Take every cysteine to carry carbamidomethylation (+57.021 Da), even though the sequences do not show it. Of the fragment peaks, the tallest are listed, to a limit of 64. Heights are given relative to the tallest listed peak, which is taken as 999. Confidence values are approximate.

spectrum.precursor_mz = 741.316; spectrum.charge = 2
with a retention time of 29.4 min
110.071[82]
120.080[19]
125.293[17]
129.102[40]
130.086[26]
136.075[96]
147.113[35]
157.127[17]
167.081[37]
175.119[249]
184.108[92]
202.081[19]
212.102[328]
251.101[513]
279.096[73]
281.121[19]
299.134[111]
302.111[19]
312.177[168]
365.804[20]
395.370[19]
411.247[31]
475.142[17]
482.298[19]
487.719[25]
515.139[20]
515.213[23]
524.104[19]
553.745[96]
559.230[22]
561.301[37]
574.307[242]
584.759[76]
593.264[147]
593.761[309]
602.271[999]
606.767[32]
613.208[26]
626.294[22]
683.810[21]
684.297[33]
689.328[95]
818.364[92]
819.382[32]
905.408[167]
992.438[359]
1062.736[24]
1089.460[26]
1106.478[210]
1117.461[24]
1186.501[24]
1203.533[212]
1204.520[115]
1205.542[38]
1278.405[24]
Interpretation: DYPNSSEDYVHR (almost certain, 99%)
Chemical formula: C63H88N18O24
Theoretical neutral mass: 1480.6219 Da
Share of listed intensity explained: 83%
Bonds covered: 10 of 11
Taxon: Homo sapiens
Order not fixed by the main ion series: S6-E7
Peak identities:
110.071[82] <H immonium>
120.080[19] <none>
125.293[17] <none>
129.102[40] <none>
130.086[26] <none>
136.075[96] <Y immonium>
147.113[35] <none>
157.127[17] <none>
167.081[37] <none>
175.119[249] <y1>
184.108[92] <internal-PN-CO>
202.081[19] <internal-NS>
212.102[328] <internal-PN>
251.101[513] <a2>
279.096[73] <b2>
281.121[19] <none>
299.134[111] <internal-PNS>
302.111[19] <none>
312.177[168] <y2>
365.804[20] <none>
395.370[19] <none>
411.247[31] <y3>
475.142[17] <none>
482.298[19] <none>
487.719[25] <y8-H2O^2>
515.139[20] <none>
515.213[23] <none>
524.104[19] <none>
553.745[96] <y9^2>
559.230[22] <none>
561.301[37] <none>
574.307[242] <y4>
584.759[76] <none>
593.264[147] <y10-H2O^2>
593.761[309] <y10-NH3^2>
602.271[999] <y10^2>
606.767[32] <none>
613.208[26] <none>
626.294[22] <none>
683.810[21] <y11^2>
684.297[33] <none>
689.328[95] <y5>
818.364[92] <none>
819.382[32] <none>
905.408[167] <y7>
992.438[359] <y8>
1062.736[24] <none>
1089.460[26] <y9-NH3>
1106.478[210] <y9>
1117.461[24] <none>
1186.501[24] <y10-NH3>
1203.533[212] <y10>
1204.520[115] <none>
1205.542[38] <none>
1278.405[24] <none>

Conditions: The specimen is from Homo sapiens. Sample details: strain: K562; treatment: none (nuclear proteome); extract: nuclear extract, FASP digest; method: label-free, SAX fractionation; fraction: SAX pH 6. Fragmentation method: HCD.